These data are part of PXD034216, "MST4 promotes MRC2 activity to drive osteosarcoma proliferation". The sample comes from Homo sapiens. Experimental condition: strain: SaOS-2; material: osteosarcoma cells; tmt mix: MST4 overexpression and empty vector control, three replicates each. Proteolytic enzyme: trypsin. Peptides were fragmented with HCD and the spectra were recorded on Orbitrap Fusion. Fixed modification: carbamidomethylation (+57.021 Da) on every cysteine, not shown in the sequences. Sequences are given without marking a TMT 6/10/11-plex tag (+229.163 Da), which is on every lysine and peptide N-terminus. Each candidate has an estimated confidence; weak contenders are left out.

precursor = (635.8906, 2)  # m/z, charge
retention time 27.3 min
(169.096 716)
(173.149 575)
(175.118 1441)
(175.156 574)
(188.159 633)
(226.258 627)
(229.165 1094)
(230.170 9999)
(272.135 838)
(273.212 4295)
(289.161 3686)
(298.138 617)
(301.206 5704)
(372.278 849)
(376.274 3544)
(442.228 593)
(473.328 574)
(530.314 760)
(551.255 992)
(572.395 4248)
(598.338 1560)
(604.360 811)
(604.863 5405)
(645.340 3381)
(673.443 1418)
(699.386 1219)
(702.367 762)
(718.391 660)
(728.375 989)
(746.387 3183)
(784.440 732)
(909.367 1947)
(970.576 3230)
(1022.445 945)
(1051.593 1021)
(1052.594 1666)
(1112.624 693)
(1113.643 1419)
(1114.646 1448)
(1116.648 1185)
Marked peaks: {"230.170": "whole tag", "273.212": "a1", "298.138": "internal PAE", "301.206": "b1", "376.274": "y1", "572.395": "y3", "598.338": "b4", "673.443": "y4", "699.386": "b5", "970.576": "y7"}
Proposed peptide: APAETPVK - 0.99
Modified residues: only the fixed ones; Formula: C52[13C]8H101N11[15N]2O16; Precursor error: -2.5 ppm; Explained intensity: 47%; Cleavages seen: 4 of 7; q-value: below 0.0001; Protein match: RNA-binding protein 45 (RBM45, Q8IUH3); Residues: 384-391; Species: Homo sapiens